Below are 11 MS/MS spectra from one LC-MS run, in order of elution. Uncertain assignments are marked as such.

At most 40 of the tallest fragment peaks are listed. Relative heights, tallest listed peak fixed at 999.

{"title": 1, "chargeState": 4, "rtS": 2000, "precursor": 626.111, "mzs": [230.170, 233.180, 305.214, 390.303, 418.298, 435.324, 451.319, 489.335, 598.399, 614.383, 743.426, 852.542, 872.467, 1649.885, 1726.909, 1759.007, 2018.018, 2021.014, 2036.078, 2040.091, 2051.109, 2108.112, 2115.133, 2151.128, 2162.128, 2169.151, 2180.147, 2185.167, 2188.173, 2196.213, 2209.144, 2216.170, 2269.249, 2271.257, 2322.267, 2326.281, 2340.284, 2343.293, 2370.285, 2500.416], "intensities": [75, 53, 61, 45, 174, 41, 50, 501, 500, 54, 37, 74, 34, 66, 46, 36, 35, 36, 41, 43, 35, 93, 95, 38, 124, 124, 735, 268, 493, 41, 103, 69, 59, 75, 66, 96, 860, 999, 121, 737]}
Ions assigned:
852.542  b2
1649.885  y8
305.214  cleaved tag
614.383  y2
451.319  y1
743.426  y3
1759.007  b7
2051.109  b9
872.467  y4
Top candidate: [TMTpro]-K[TMTpro]N[Deamidated]SK[TMTpro]EEEEYK[TMTpro]
Confidence in the match: medium, 75%
Could also be: something else - very low, 25%

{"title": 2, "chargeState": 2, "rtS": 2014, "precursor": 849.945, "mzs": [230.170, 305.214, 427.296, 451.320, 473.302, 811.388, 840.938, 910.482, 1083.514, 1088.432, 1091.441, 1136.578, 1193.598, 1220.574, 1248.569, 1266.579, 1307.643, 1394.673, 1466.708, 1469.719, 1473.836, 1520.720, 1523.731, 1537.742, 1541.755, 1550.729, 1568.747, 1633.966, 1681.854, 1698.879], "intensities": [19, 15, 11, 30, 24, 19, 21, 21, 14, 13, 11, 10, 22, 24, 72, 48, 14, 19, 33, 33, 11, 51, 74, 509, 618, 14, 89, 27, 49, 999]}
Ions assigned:
1698.879  precursor
1248.569  b8
451.320  y1
1220.574  a8
1193.598  y7
840.938  precursor-H2O²⁺
811.388  b5
305.214  cleaved tag
1307.643  y8
1136.578  y6
Top candidate: [TMTpro]-SNGPENWHK[TMTpro] with a sodium ion in place of a proton (+21.982 Da); the site is not settled
Confidence in the match: low, 40%
Could also be: something else - low, 60%

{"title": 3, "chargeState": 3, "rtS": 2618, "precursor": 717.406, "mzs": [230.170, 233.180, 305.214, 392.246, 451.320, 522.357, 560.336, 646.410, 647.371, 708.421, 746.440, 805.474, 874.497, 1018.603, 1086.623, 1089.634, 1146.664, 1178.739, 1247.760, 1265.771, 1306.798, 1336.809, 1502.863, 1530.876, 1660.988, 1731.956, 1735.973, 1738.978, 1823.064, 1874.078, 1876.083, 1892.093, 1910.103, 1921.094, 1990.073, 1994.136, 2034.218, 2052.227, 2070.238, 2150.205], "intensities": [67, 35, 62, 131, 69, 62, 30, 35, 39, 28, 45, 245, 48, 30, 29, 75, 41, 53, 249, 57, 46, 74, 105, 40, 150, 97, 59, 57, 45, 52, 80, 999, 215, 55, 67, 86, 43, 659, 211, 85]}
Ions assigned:
1247.760  b7-H3PO4
805.474  y5
1660.988  y11-H3PO4
392.246  b1
2150.205  precursor
451.320  y1
522.357  y2
305.214  cleaved tag
1178.739  b6
874.497  y6-H3PO4
1306.798  y7-H3PO4
746.440  b5
1530.876  b10-H3PO4
647.371  b4
560.336  b3
708.421  y4
Top candidate: [TMTpro]-SPASVK[TMTpro]S[Phospho]PGEAK[TMTpro]
Confidence in the match: high, 99%
Could also be: none
Calculated mass: 2149.1966 Da | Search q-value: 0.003 | Residues whose order the peaks leave open: P2-A3, G9-E10

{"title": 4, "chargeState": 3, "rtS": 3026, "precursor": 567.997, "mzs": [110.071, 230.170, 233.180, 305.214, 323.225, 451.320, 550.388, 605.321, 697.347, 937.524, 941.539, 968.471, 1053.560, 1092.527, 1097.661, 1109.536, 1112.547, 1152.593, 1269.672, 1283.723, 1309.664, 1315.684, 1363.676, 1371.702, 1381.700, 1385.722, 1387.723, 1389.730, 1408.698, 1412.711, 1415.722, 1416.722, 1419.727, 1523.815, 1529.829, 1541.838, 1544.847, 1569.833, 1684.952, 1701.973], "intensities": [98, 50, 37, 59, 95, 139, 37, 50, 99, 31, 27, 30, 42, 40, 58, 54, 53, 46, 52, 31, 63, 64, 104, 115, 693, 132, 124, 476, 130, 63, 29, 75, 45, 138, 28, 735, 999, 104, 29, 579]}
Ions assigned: none made
Top candidate: not identified

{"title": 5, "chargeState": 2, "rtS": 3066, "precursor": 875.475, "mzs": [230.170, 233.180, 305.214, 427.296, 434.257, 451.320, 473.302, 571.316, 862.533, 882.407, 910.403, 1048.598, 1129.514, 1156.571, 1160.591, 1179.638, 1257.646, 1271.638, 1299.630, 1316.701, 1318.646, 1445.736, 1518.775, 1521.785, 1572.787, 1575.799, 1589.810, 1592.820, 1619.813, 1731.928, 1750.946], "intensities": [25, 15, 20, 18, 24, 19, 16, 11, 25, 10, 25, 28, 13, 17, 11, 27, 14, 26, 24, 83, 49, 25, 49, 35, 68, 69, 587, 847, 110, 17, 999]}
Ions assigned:
1316.701  y8
1048.598  y6
1179.638  y7
1271.638  a8
910.403  b5
1299.630  b8
434.257  b1
305.214  cleaved tag
451.320  y1
571.316  b2
882.407  a5
Top candidate: [TMTpro]-EHMGEILYK[TMTpro] with a sodium ion in place of a proton (+21.982 Da); the site is not settled
Confidence in the match: low, 40%
Could also be: something else - low, 60%

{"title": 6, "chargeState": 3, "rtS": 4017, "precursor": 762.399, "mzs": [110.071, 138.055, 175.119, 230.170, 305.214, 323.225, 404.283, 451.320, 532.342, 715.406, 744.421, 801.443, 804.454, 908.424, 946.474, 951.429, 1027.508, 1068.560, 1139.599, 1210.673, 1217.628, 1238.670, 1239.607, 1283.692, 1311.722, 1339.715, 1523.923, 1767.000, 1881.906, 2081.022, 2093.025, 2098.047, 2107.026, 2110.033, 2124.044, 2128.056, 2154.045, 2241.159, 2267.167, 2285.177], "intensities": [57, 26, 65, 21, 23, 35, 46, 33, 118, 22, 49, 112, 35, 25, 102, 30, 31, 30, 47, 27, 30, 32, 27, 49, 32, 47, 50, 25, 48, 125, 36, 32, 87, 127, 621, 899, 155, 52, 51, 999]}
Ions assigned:
2285.177  precursor
946.474  y8
175.119  y1
1881.906  y17
1339.715  b10
1139.599  b8
404.283  b1
804.454  b5
1311.722  a10
1238.670  b9
1217.628  y11
1068.560  b7
1210.673  a9
305.214  cleaved tag
715.406  b4-H2O
Top candidate: [TMTpro]-VNQSALEAVTPSPSFQQR with a sodium ion in place of a proton (+21.982 Da) (unlocalised)
Confidence in the match: low, 40%
Could also be: something else - low, 60%

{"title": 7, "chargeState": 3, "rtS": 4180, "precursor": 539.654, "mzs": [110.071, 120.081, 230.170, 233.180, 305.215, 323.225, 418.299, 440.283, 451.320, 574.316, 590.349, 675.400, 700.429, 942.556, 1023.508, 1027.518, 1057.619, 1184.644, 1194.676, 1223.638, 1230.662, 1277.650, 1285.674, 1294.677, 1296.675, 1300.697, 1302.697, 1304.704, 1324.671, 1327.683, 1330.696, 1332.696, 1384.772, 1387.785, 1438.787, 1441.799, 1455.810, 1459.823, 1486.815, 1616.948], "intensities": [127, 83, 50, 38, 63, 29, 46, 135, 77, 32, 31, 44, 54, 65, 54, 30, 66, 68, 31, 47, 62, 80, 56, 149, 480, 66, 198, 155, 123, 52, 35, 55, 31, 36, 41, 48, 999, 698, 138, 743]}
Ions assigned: none made
Top candidate: no confident match

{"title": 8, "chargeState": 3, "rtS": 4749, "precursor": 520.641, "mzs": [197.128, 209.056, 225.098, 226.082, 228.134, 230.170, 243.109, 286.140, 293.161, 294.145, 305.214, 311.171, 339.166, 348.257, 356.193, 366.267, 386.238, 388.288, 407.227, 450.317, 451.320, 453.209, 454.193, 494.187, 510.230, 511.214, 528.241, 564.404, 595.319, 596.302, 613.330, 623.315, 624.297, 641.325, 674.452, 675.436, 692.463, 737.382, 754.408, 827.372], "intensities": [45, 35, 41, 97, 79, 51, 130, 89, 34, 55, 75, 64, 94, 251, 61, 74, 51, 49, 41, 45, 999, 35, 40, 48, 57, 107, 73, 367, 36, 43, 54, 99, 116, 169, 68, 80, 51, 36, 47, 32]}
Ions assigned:
451.320  y1
564.404  y2
641.325  b6
243.109  b2
624.297  b6-NH3
511.214  b5-NH3
623.315  b6-H2O
226.082  b2-NH3
339.166  b3-NH3
286.140  int LDG
675.436  y3-NH3
228.134  int NL
305.214  cleaved tag
528.241  b5
674.452  y3-H2O
356.193  b3
510.230  b5-H2O
613.330  a6
692.463  y3
754.408  b7
225.098  b2-H2O
454.193  b4-NH3
737.382  b7-NH3
453.209  b4-H2O
Top candidate: QNLDGLLNQLK[TMTpro]
Confidence in the match: high, 99%
Could also be: none
Calculated mass: 1558.9003 Da | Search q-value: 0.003 | Residues whose order the peaks leave open: Q1-N2, D4-G5

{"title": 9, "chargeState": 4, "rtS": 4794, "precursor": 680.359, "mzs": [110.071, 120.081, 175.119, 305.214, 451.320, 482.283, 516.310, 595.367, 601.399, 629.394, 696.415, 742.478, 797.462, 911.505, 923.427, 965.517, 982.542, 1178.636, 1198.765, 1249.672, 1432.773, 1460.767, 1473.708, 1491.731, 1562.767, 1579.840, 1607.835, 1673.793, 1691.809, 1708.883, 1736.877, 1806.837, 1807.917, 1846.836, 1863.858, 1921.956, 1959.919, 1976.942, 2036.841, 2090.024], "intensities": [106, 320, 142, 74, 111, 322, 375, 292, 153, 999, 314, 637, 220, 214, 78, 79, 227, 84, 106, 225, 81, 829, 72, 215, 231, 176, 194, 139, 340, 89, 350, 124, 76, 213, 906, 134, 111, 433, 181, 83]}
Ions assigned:
629.394  b4
1863.858  y17
1460.767  b12
742.478  b5
1976.942  y18
516.310  b3
1736.877  b14
1691.809  y15
482.283  y4
120.081  Imm-F
696.415  y6
595.367  y5
982.542  y9
1249.672  b10
797.462  y7
911.505  y8
1846.836  y17-NH3
1607.835  b13
1579.840  a13
601.399  a4
175.119  y1
1673.793  y15-H2O
1921.956  b16
1806.837  y16
1959.919  y18-NH3
110.071  Imm-H
1708.883  a14
1178.636  b9
2090.024  y19
1432.773  a12
965.517  y9-NH3
923.427  y17-H2O²⁺
1807.917  b15
305.214  cleaved tag
Top candidate: [TMTpro]-PGGLLLGDEAPNFEANTTIGHIR + a sodium ion in place of a proton (+21.982 Da) (site open)
Confidence in the match: fairly high, 90%
Could also be: none

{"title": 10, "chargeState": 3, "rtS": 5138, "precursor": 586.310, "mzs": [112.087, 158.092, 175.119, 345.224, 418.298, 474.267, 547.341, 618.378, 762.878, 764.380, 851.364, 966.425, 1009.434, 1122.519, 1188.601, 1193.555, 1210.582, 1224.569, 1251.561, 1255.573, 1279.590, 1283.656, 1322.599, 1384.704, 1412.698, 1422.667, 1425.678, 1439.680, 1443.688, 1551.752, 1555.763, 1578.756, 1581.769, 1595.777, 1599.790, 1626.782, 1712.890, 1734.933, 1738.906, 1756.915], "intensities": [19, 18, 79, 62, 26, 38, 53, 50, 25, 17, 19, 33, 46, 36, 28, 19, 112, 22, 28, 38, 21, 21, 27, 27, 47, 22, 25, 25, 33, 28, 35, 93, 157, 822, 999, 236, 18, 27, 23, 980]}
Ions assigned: none made
Top candidate: unknown

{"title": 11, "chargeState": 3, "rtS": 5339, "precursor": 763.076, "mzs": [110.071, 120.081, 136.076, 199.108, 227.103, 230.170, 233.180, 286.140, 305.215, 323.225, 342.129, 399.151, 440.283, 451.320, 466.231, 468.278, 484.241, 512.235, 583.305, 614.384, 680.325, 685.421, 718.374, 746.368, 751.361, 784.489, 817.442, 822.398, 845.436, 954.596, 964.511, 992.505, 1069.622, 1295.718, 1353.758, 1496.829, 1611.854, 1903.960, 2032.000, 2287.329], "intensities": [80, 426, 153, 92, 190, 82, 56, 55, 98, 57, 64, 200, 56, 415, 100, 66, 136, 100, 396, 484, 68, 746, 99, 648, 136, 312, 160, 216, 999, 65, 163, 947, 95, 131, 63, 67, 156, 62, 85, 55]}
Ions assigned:
845.436  b4
992.505  b5
685.421  y3
746.368  b3
614.384  y2
120.081  Imm-F
451.320  y1
583.305  b2
784.489  y4
399.151  int PEN[Deamidated]G
227.103  int PE
964.511  a5
817.442  a4
136.076  Imm-Y
1295.718  y9
512.235  int PEN[Deamidated]GL
718.374  a3
305.215  cleaved tag
1069.622  y7
199.108  int PE-CO
468.278  b1
954.596  y6
342.129  int PEN[Deamidated]
440.283  a1
286.140  int N[Deamidated]GL
Top candidate: [TMTpro]-YDYVFPEN[Deamidated]GLVAYK[TMTpro]
Confidence in the match: high, 99%
Could also be: none
Calculated mass: 2286.2069 Da | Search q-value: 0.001 | Residues whose order the peaks leave open: P6-E7, G9-L10

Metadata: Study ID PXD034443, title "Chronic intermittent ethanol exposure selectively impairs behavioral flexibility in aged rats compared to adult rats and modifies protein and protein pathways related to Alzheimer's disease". organism=Rattus norvegicus. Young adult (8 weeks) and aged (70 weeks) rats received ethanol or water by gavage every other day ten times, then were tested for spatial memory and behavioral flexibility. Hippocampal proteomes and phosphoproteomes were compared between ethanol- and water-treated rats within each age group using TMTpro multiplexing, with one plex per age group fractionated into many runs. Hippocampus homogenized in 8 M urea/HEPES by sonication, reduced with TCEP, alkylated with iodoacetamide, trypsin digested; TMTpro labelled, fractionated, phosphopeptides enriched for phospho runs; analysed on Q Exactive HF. Conditions of this sample: material: hippocampus; time: aged (70 weeks old at start); tmt mix: ethanol gavage and water gavage rats; fraction: 2. The protease used was trypsin. The mass spectrometer was Q Exactive HF.